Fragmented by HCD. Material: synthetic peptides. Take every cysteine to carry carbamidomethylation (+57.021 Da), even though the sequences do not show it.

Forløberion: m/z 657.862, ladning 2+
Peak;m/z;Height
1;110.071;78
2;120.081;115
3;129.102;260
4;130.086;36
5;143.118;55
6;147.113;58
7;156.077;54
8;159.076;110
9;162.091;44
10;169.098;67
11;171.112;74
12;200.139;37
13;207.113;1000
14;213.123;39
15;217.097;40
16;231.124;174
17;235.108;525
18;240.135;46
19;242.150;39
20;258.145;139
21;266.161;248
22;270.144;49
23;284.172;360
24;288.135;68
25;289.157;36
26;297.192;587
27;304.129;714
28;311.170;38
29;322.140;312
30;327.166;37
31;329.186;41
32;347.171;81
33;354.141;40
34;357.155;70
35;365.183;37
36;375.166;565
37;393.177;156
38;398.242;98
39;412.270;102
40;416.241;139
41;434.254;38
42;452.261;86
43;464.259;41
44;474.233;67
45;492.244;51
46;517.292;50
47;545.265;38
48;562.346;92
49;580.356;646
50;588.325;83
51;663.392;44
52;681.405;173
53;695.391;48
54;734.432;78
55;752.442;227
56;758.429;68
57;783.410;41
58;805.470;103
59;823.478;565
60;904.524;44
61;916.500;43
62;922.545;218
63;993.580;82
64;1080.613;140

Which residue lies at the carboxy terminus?
Lysine, written K.

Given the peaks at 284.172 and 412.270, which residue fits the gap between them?
The spacing of 128.098 matches lysine (K), whose residue mass is 128.095.

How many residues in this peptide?
It has 13 residues.

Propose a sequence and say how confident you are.
SFSAVAATPAKHK
Certainty: 99%

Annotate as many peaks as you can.
a2 at 207.113; b3-H2O at 304.129; y5 at 580.356; PAK internal at 297.192; b4-H2O at 375.166; y8 at 823.478; b2 at 235.108; y2 at 284.172; b3 at 322.140; y1-H2O at 129.102; y2-H2O at 266.161; y7 at 752.442; y9 at 922.545; y6 at 681.405; b4 at 393.177; y11 at 1080.613; SAV internal at 258.145; immonium F at 120.081; SA internal at 159.076; y8-H2O at 805.470; y3 at 412.270; TPAK internal at 398.242; y10 at 993.580; y7-H2O at 734.432; immonium H at 110.071; AV internal at 171.112; PA internal at 169.098; b5-H2O at 474.233; y1 at 147.113; AV-CO internal at 143.118; b5 at 492.244; ATP internal at 270.144; SAV-H2O internal at 240.135; y6-H2O at 663.392; b2-H2O at 217.097; AVA internal at 242.150; PAKH internal at 434.254; AK internal at 200.139; a4 at 365.183; y1-NH3 at 130.086

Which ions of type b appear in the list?
b2, b3, b4 and b5.

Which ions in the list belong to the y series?
y1, y2, y3, y5, y6, y7, y8, y9, y10 and y11.

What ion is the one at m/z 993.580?
The peak at m/z 993.580 is the ion y10, which here means the last 10 residues (AVAATPAKHK), charge 1+.